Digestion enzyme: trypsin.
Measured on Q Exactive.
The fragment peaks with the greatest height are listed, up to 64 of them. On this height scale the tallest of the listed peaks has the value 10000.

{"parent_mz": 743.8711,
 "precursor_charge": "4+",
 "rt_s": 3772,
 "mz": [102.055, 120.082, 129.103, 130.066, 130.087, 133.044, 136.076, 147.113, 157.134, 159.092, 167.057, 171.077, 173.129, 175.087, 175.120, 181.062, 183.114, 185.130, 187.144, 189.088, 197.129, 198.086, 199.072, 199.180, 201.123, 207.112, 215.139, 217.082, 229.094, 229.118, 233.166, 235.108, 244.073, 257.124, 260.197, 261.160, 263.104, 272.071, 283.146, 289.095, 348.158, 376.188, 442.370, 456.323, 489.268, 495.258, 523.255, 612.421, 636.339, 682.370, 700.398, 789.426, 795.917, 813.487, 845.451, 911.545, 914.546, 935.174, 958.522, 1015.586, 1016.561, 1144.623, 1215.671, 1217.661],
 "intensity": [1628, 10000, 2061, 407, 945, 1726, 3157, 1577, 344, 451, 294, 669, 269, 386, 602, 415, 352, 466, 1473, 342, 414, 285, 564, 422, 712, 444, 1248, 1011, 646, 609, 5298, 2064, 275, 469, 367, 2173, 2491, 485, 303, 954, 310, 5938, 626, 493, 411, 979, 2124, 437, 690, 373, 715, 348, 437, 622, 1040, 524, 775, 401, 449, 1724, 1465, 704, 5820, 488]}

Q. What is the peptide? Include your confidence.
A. FIDFIISEEC(+57.02)QNNFAETTSNRPVIK
Chance of being right: 0.99
Could also be: nothing close

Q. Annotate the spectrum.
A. 120.082 F immonium, 376.188 b3+, 1215.671 y11+, 233.166 a2+, 263.104 internal-DF, 261.160 b2+, 523.255 b4+, 235.108 internal-DF-CO, 129.103 y1-H2O+, 133.044 C(cam) immonium, 1015.586 y9+, 102.055 E immonium, 147.113 y1+, 217.082 internal-SE, 495.258 a4+, 289.095 internal-C(+57.02)Q, 130.087 y1-NH3+, 914.546 y8+, 201.123 internal-IS, 1144.623 y10+, 636.339 b5+, 171.077 internal-TS-H2O, 229.094 internal-NN, 813.487 y7+, 229.118 internal-ID, 199.072 internal-SE-H2O, 456.323 y4+, 795.917 y14++, 612.421 y5+, 197.129 internal-PV, 489.268 internal-IDFI, 260.197 y2+, 183.114 internal-IS-H2O, 189.088 internal-TS, 348.158 internal-FAE, 173.129 internal-IS-CO

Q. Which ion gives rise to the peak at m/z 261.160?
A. At m/z 261.160: b2+, corresponding to the first 2 residues (FI), charge 1+.